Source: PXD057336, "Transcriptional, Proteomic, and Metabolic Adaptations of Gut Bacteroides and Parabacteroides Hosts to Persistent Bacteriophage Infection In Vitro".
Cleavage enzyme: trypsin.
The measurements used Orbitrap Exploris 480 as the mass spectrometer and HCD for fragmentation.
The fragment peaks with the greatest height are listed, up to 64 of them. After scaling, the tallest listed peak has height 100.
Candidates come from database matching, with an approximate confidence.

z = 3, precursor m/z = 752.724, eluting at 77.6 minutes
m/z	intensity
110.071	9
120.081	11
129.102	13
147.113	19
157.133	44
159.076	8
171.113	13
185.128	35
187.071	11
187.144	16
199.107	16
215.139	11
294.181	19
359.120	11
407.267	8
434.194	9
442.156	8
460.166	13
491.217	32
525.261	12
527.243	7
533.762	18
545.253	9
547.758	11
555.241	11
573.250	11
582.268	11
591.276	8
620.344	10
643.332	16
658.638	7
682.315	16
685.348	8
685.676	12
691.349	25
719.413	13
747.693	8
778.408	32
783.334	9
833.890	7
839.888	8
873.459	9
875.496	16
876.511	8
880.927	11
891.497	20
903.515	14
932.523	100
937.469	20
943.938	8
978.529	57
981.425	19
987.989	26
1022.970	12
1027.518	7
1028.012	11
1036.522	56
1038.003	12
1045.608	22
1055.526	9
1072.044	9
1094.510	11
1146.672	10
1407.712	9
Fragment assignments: y1 = 147.113 | y2 = 294.181 | y3 = 407.267 | y6 = 778.408 | y7 = 891.497 | y8 = 978.529 | y12 = 1407.712 | y15++ = 880.927 | y16++ = 937.469 | y17++ = 987.989 | y18++ = 1036.522 | y18+++ = 691.349 | y19++ = 1072.044 | b2 = 185.128 | b19++ = 1055.526 | y1-H2O = 129.102 | y18-H2O++ = 1027.518 | y18-NH3++ = 1028.012 | a2 = 157.133 | H immonium = 110.071 | F immonium = 120.081
First choice: IAPTLSEHSDNISLNQELFK, 99%
Modified residues: none; Molecular formula: C99H158N26O34; Order not fixed by the main ion series: S6-H8, S9-I12, N15-E17
Probably co-isolated: GEGDTIGGVVTC(+57.02)VIK [z=2] - b2 = 187.071 | b4 = 359.120 | b5 = 460.166 | b6 = 573.250 | y5 = 620.344 | y6 = 719.413 | y8 = 875.496 | y9 = 932.523 | y10 = 1045.608